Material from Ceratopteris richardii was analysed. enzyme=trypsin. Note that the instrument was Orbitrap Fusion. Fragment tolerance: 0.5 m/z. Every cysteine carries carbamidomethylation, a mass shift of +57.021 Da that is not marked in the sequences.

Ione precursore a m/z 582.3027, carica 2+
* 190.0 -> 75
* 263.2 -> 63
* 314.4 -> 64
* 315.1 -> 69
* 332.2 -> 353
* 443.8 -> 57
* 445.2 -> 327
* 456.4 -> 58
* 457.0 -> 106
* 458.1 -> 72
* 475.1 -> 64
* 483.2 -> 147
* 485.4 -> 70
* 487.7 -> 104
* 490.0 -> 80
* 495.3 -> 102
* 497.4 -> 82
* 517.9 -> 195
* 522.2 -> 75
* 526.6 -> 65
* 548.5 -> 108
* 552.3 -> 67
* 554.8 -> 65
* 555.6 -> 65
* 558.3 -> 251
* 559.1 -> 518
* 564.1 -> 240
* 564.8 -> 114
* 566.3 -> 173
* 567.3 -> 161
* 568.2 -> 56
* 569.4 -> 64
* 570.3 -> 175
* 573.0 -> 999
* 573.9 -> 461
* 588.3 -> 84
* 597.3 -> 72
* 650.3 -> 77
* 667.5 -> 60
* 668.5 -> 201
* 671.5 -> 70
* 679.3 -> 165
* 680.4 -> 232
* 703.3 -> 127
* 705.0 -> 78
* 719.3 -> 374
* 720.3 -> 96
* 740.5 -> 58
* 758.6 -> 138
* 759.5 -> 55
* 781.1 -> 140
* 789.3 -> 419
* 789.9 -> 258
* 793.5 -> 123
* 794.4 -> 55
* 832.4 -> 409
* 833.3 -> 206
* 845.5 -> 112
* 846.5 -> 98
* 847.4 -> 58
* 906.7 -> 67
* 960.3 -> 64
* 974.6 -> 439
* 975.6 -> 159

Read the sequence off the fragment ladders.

With m/z 582.3027 and charge 2+, the precursor has a neutral mass of 1162.591 Da.

y series, C-terminal residue first, counted from water plus a proton (19.018):
y 332.2: +313.2 = unidentified residues
y 445.2: +113.0 = L/I
y 558.3: +113.1 = L/I
y 671.5: +113.2 = L/I
y 758.6: +87.1 = S
y 845.5: +86.9 = S
y 974.6: +129.1 = E
What is left from the last y ion to MH+: 189.0 = unidentified residues

b ladder (N-terminus first), start = proton (1.007):
b 190.0: +189.0 = unidentified residues
b 719.3: +529.3 = unidentified residues
b 832.4: +113.1 = L/I
Gap between the last b ion and the whole peptide (MH+, less water): 313.2 = unidentified residues

That gives [gap 189.0]ESSLLL[gap 313.2]; these steps do not settle the rest. Leu and Ile weigh the same, so both are written L.

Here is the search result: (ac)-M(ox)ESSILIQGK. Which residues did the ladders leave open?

189.0: (ac)-M(ox), 189.046 by calculation
313.2: QGK, 313.175 by calculation
The whole peptide comes to 1162.590 Da, against 1162.591 measured.

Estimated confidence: secure
Peak assignments: b1 = 190.0, y3-NH3 = 315.1, y3 = 332.2, y4 = 445.2, b4-H2O = 475.1, y5 = 558.3, precursor-H2O++ = 573.0, b5-H2O = 588.3, y6 = 671.5, b6 = 719.3, b6 M+1 = 720.3, y7-H2O = 740.5, y7 = 758.6, y7 M+1 = 759.5, b7 = 832.4, b7 M+1 = 833.3, y8 = 845.5, y9 = 974.6, y9 M+1 = 975.6